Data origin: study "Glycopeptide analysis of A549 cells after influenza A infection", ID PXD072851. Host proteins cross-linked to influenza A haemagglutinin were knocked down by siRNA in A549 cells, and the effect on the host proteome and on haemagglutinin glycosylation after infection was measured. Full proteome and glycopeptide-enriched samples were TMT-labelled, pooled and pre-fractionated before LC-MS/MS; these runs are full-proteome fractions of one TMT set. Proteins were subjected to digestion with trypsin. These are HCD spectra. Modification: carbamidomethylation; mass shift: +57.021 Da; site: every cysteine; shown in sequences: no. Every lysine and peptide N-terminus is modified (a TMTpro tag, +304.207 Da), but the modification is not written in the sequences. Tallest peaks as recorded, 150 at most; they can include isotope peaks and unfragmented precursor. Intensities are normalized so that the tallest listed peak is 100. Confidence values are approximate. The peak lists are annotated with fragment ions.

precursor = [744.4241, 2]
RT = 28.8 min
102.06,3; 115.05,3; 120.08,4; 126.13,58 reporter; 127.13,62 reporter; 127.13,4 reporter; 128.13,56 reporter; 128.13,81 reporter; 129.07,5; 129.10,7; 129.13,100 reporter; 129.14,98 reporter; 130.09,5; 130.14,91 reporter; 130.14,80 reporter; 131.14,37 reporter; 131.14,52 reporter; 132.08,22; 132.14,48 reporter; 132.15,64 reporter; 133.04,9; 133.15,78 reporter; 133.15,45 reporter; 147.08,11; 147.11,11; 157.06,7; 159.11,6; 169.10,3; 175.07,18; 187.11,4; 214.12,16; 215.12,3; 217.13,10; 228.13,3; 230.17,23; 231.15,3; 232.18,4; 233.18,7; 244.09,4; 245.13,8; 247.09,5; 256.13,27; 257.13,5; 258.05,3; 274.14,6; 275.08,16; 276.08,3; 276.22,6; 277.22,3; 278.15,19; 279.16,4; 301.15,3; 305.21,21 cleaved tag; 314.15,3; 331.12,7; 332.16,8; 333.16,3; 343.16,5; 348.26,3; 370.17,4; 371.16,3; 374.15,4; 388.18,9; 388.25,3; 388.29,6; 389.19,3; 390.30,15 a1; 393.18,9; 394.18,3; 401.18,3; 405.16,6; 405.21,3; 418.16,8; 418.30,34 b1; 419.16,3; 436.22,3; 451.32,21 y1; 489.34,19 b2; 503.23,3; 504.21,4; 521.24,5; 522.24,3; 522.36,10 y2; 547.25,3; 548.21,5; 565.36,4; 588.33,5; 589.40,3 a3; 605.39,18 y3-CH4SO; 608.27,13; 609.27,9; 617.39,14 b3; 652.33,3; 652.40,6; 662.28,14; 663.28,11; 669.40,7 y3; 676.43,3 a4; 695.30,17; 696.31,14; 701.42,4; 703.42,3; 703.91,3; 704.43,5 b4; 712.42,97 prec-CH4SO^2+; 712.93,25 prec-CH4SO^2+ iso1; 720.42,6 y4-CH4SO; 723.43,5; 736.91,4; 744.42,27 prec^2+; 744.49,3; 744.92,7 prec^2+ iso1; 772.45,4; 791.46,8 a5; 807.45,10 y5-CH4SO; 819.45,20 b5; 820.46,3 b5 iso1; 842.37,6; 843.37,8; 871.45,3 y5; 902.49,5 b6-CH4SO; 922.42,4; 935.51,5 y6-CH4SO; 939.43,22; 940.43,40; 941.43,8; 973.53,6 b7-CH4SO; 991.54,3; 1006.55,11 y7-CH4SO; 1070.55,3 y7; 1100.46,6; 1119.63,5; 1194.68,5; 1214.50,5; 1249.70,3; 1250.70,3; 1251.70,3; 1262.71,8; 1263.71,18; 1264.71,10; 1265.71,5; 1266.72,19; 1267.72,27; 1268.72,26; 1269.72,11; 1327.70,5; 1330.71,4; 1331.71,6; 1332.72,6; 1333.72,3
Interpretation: LAQSDM(+15.99)AK (very high)
Mods: oxidation on M6
Chemical formula: C51[13C]14H112N12[15N]4O20S
Calculated monoisotopic mass: 1486.8311 Da
Bond coverage: 7 of 7
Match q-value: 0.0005
Organism: Homo sapiens
Measured neutral mass: 1486.834 Da
Residues the ladder does not order: none